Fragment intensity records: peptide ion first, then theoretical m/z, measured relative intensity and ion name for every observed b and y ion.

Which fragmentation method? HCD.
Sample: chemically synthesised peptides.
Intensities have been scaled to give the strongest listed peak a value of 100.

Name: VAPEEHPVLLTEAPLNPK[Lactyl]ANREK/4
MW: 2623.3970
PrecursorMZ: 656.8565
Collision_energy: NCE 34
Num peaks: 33
147.1128 7 y1
171.1128 31 b2
276.1554 1 y2
409.2299 2 y6++
413.5666 5 y10+++
432.2565 2 y3
457.7563 43 y7++
514.7778 17 y8++
546.2994 7 y4
571.3198 3 y9++
617.3365 17 y5
619.8462 59 y10++
655.3647 24 y11++
663.3097 2 b6
719.8860 9 y12++
770.4099 25 y13++
786.4202 6 y20+++
817.4526 8 y6
818.7711 11 y21+++
826.9520 10 y14++
842.4501 1 y22+++
883.4940 10 y15++
914.5054 100 y7
972.5149 4 b9
981.5546 15 y17++
1028.5483 34 y8
1085.5990 2 b10
1141.6324 11 y9
1238.6852 45 y10
1309.7223 9 y11
1438.7649 4 y12
1539.8125 4 y13
1652.8966 1 y14

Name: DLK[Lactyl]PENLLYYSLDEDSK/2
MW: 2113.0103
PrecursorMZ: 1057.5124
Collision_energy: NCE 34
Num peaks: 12
147.1128 34 y1
229.1183 34 b2
234.1448 53 y2
429.2344 100 b3
478.2144 25 y4
593.2413 41 y5
706.3254 20 y6
793.3574 63 y7
956.4207 64 y8
1119.4840 69 y9
1232.5681 33 y10
1685.7905 37 y14

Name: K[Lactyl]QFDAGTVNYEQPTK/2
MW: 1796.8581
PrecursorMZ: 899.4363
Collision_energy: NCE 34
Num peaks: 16
147.1128 15 y1
248.1605 7 y2
329.1819 100 b2
345.2133 76 y3
473.2718 17 y4
476.2504 23 b3
591.2773 12 b4
602.3144 17 y5
765.3777 13 y6
879.4207 32 y7
978.4891 10 y8
1079.5367 11 y9
1136.5582 41 y10
1207.5953 37 y11
1322.6223 24 y12
1469.6907 40 y13

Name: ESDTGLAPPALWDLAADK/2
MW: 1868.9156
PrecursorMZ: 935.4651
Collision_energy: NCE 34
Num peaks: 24
147.1128 4 y1
217.0819 6 b2
262.1397 4 y2
332.1089 3 b3
333.1768 5 y3
404.2140 5 y4
433.1565 2 b4
490.1780 5 b5
517.2980 8 y5
550.2928 2 y10++
598.8192 11 y11++
603.2620 6 b6
632.3250 10 y6
634.3377 3 y12++
674.2991 4 b7
818.4043 11 y7
931.4883 5 y8
1002.5255 5 y9
1052.5259 3 b11
1099.5782 15 y10
1196.6310 100 y11
1267.6681 19 y12
1380.7522 1 y13
1437.7737 2 y14

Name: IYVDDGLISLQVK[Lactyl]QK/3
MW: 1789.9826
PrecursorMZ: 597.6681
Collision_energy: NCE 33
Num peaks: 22
147.1128 11 y1
275.1714 16 y2
277.1547 30 b2
351.7109 2 y5++
376.2231 3 b3
408.2529 4 y6++
475.2875 67 y3
491.2500 5 b4
574.3559 59 y4
606.2770 3 b5
663.2985 30 b6
702.4145 59 y5
776.3825 26 b7
815.4985 31 y6
889.4666 3 b8
902.5306 100 y7
976.4986 2 b9
1015.6146 22 y8
1128.6987 2 y9
1185.7201 2 y10
1300.7471 1 y11
1415.7740 3 y12